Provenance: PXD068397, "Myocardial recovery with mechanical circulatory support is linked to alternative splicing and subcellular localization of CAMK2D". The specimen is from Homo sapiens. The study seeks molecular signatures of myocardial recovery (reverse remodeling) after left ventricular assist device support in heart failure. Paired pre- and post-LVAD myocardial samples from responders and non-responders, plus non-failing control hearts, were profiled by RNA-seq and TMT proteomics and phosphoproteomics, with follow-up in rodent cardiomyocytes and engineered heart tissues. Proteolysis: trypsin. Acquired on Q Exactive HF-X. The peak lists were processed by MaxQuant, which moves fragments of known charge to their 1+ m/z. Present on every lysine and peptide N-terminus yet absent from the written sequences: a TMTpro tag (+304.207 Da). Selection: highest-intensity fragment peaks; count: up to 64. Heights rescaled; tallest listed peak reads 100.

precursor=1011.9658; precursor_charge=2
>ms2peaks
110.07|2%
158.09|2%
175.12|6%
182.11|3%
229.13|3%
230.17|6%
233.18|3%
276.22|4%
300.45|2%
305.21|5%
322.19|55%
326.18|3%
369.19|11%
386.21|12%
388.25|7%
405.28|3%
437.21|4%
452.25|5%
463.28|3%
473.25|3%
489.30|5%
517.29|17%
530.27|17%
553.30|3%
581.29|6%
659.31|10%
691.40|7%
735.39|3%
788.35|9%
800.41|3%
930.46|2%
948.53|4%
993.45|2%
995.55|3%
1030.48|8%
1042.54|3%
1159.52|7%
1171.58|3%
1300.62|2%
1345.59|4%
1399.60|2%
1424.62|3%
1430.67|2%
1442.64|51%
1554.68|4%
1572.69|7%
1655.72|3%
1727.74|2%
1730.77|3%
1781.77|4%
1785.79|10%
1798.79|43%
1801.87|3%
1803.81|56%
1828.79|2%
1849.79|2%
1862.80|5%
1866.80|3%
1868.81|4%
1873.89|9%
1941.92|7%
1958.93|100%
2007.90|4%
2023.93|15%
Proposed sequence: M[Oxidation]EPGEELEEEGSPGGR (0.99)
Modified residues: oxidation on M1; Formula: C76[13C]7H132N20[15N]2O34S; Explained intensity: 32%; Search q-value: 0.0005; From protein: UPF0696 protein C11orf68 (C11orf68, Q9H3H3); Protein's organism: Homo sapiens; Precursor neutral mass: 2021.917 Da
What each peak is:
158.09  y1-NH3
175.12  y1
305.21  intact tag
369.19  y4-NH3
386.21  y4
452.25  b1
473.25  y5
517.29  b2-CH4SO
530.27  y6
553.30  a2
581.29  b2
659.31  y7
788.35  y8
800.41  b5-CH4SO
993.45  b6
1030.48  y10
1042.54  b7-CH4SO
1159.52  y11
1171.58  b8-CH4SO
1300.62  b9-CH4SO
1345.59  y13
1424.62  y14-H2O
1442.64  y14